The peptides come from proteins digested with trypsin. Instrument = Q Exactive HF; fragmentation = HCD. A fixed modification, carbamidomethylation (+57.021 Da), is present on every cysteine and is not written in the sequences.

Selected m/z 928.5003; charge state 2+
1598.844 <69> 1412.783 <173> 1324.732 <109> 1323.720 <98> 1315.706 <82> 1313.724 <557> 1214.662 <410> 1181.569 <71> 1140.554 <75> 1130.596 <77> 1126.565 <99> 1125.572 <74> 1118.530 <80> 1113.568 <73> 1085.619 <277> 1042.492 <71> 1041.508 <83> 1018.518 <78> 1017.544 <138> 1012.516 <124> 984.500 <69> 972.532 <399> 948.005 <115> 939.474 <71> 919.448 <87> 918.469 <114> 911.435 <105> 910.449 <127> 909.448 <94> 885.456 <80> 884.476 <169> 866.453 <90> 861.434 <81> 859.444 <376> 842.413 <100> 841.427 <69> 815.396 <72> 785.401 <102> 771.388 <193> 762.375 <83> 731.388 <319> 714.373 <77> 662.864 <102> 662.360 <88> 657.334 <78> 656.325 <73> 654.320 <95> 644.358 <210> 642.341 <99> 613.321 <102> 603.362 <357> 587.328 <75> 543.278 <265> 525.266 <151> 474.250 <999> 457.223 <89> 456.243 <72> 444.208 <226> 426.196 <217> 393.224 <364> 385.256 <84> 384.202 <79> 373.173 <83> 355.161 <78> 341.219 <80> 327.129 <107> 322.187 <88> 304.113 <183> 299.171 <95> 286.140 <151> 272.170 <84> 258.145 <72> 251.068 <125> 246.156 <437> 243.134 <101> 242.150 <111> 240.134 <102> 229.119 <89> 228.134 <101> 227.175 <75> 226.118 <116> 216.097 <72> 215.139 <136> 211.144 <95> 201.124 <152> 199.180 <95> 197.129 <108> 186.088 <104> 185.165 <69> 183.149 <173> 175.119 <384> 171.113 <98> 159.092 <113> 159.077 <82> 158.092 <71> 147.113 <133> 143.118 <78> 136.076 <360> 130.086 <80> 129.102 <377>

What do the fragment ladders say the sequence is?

A neutral mass of 1854.986 Da follows from the precursor at m/z 928.5003 with charge 2+.

y series | from C-terminus | start H2O + H+ (19.018):
y1 175.119: +156.101 = R
y2 246.156: +71.037 = A
y4 474.250: +228.094 = perhaps D + L/I, or E + V, or M + P, or N + N (order unknown)
y5 587.328: +113.078 = L/I
y6 644.358: +57.030 = G
y7 731.388: +87.030 = S
y8 859.444: +128.056 = Q
y9 972.532: +113.088 = L/I
y10 1085.619: +113.087 = L/I
y11 1214.662: +129.043 = E
y12 1313.724: +99.062 = V
y13 1412.783: +99.059 = V
y? 1598.844: +186.061 = perhaps W, or A + D, or E + G (order unknown)
From: last y ion; to: whole peptide (MH+); difference: 257.15 = perhaps E + K, or R + T (order unknown)

We read the b series from the N-terminus, starting from a proton (1.007):
b2 159.077: +158.070 = perhaps A + S, or G + T (order unknown)
b3 258.145: +99.068 = V
b4 373.173: +115.028 = D
b5 444.208: +71.035 = A
b6 543.278: +99.070 = V
b7 642.341: +99.063 = V
b8 771.388: +129.047 = E
b9 884.476: +113.088 = L/I

So far the sequence reads <158.070>VDAVVELLQSGL<228.094>AR, with masses in place of the unread parts. Mass does not tell L from I, so L stands for either.

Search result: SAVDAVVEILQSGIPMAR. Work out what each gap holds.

158.070 = SA (calculated 158.069)
228.094 = PM (calculated 228.093)
The peptide's calculated mass is 1854.987 Da.

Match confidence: high, 99%
Fragment assignments: 143.118 internal-AV-CO; 158.092 y1-NH3; 159.077 b2; 171.113 internal-AV; 175.119 y1; 183.149 internal-IP-CO; 199.180 internal-IL-CO; 201.124 internal-VE-CO; 211.144 internal-IP; 215.139 internal-EI-CO; 216.097 internal-QS; 227.175 internal-IL; 229.119 internal-VE; 240.134 b3-H2O; 242.150 internal-LQ; 243.134 internal-EI; 246.156 y2; 258.145 b3; 286.140 internal-AVD; 355.161 b4-H2O; 373.173 b4; 426.196 b5-H2O; 444.208 b5; 457.223 y4-NH3; 474.250 y4; 525.266 b6-H2O; 543.278 b6; 587.328 y5; 642.341 b7; 644.358 y6; 731.388 y7; 771.388 b8; 841.427 y8-H2O; 842.413 y8-NH3; 859.444 y8; 866.453 b9-H2O; 884.476 b9; 972.532 y9; 1085.619 y10; 1214.662 y11; 1313.724 y12; 1412.783 y13; 1598.844 y15